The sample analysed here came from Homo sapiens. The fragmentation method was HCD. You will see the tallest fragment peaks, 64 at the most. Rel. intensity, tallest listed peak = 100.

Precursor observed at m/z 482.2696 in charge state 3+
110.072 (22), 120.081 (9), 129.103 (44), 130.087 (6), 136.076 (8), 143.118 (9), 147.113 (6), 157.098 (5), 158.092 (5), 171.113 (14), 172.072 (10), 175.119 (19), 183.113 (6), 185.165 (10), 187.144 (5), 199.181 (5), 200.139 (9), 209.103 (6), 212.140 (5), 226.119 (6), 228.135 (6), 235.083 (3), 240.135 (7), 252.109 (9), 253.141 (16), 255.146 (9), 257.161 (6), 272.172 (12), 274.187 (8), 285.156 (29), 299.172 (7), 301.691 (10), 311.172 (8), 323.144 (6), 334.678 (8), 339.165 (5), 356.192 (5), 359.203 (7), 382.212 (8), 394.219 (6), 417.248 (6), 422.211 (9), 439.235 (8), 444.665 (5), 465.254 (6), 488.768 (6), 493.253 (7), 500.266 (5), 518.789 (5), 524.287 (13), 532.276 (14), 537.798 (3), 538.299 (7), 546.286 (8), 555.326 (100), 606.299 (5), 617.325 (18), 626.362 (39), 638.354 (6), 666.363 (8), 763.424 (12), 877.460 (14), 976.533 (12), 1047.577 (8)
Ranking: {"IGNIAVNHAPVSPR": "90%"}
Modified residues: none
Calculated monoisotopic mass: 1443.7946 Da
Error: -5.3 ppm
Intensity explained: 60%
Source protein: Arrestin domain-containing protein 1 (ARRDC1, Q8N5I2)
Residues: 281-294
Organism: Homo sapiens
Order taken from the database: P10-V11
Assigned peaks: Imm-H 110.072, a2 143.118, y1-NH3 158.092, b2 171.113, internal GN 172.072, y1 175.119, internal NI-CO 200.139, internal HA 209.103, internal NI 228.135, internal NH 252.109, y2-NH3 255.146, a3 257.161, y2 272.172, b3 285.156, internal NIA 299.172, internal NHA 323.144, internal GNIA 356.192, y3 359.203, y7^2 382.212, y8^2 439.235, y9^2 488.768, y10^2 524.287, y5-NH3 538.299, y5 555.326, y6 626.362, y13^2 666.363, y7 763.424, y8 877.460, y9 976.533, y10 1047.577